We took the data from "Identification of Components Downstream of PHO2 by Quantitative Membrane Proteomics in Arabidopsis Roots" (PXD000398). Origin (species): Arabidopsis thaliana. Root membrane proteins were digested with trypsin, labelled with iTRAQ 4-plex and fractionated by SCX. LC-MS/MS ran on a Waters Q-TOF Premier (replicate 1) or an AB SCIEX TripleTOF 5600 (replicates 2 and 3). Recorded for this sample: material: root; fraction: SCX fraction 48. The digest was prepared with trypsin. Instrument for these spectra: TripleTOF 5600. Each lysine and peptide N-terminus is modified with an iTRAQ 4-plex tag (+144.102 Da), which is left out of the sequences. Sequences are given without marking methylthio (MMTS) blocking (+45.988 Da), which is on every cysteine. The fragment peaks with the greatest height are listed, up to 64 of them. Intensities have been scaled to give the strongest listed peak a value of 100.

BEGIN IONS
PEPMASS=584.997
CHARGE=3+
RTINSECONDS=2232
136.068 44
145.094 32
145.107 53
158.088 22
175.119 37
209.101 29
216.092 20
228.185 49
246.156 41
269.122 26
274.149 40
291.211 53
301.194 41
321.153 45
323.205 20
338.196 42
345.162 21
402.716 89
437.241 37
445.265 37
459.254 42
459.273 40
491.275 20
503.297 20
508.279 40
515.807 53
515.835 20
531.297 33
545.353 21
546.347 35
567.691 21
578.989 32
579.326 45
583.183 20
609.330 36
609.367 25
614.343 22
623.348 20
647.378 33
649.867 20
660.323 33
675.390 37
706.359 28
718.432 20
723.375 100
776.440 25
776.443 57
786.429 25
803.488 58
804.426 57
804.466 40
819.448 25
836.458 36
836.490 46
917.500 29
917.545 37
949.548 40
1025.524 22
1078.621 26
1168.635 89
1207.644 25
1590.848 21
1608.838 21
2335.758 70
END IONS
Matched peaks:
175.119 y1
246.156 a1
274.149 b1
321.153 y2-NH3
338.196 b3 2+
402.716 b4 2+
437.241 y3
459.254 b5 2+
508.279 y4
515.807 b6 2+
546.347 b2
578.989 parent-H2O 3+
579.326 parent-NH3 3+
609.330 y5
614.343 b8-H2O 2+
623.348 b8 2+
649.867 b9-H2O 2+
675.390 b3
706.359 y6-NH3
723.375 y6
776.440 a4
786.429 b4-H2O
804.426 b4
819.448 y7-NH3
836.458 y7
917.500 b5
949.548 y8
1207.644 y10
Peptide candidates:
1) EKEELLNTAVYR (0.99)
Modified residues: only the fixed ones
Share of listed intensity explained: 47%
Measured neutral mass: 1751.969 Da
Residues the ladder does not order: V10-Y11